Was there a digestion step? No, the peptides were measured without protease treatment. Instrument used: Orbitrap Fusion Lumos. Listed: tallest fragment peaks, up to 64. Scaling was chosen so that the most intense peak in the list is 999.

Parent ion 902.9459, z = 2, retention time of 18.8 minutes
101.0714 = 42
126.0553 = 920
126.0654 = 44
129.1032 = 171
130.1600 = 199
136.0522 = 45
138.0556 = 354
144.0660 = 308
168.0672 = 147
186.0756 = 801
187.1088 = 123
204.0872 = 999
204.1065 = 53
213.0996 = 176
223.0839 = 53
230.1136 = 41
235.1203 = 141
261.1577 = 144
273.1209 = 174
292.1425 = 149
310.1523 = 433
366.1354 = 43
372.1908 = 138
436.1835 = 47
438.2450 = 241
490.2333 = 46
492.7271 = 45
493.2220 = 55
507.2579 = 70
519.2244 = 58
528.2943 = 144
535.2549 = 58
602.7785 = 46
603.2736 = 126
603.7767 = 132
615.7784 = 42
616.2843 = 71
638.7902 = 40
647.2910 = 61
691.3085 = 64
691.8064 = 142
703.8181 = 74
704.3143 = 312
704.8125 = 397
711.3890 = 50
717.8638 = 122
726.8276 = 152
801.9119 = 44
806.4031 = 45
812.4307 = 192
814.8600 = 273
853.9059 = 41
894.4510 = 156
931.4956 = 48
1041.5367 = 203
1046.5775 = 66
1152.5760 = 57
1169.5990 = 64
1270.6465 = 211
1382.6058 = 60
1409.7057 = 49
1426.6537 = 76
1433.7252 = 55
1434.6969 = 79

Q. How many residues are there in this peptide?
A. The peptide is 17 residues long.

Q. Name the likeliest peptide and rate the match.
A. VSGQYTQTQTSSVKPHG, 99%

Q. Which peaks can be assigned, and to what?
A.
mz,ion
101.0714,Q immonium
187.1088,b2
213.0996,y2
292.1425,y3-H2O
310.1523,y3
372.1908,b4
438.2450,y4
507.2579,a5
535.2549,b5
711.3890,y7
812.4307,y8
1041.5367,y10
1152.5760,y11-NH3
1169.5990,y11
1270.6465,y12